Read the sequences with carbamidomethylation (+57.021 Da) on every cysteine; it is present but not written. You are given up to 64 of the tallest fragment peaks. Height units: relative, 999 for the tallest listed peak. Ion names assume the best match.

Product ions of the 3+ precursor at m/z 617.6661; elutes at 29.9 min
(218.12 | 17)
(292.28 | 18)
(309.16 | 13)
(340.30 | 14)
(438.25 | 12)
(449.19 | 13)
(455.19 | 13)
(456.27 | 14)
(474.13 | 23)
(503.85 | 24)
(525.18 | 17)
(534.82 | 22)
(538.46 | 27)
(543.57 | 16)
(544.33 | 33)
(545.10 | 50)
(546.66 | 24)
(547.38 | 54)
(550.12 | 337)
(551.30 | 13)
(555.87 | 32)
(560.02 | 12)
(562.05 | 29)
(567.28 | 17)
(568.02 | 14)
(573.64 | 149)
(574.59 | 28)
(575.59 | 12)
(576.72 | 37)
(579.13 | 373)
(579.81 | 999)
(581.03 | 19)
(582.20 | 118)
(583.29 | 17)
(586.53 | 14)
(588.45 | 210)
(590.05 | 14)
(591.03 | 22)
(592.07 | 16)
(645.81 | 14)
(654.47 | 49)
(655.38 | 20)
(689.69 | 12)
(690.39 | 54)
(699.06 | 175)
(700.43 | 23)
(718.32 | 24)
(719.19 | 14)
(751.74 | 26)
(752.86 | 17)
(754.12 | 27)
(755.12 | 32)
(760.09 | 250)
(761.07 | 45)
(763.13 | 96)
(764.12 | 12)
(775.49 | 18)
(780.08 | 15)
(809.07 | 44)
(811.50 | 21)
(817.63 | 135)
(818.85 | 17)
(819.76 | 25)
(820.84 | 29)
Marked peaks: 699.06 is y12++; 763.13 is y13++; 579.81 is y15+++; 817.63 is b14++; 582.20 is b15-H2O+++
Proposed peptide: DPNQPTPRERTVNKKA (fairly high)
Chemical formula: C77H131N27O26
Calculated monoisotopic mass: 1849.9759 Da
Intensity explained: 37%
Bonds covered: 4 of 15
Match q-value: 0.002
Order not fixed by the main ion series: P2-N3, P5-K14, K15-A16

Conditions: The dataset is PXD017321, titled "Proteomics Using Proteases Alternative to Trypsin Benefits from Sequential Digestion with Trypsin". The sample was obtained from Schizosaccharomyces pombe OY26. The sample: strain: oy26; material: whole cell lysate; extract: in-gel digest with AspN. Peptides were generated by digestion with Asp-N. Data were collected with CID fragmentation on LTQ Orbitrap Elite. Expect fragment mass errors of up to 0.5 m/z.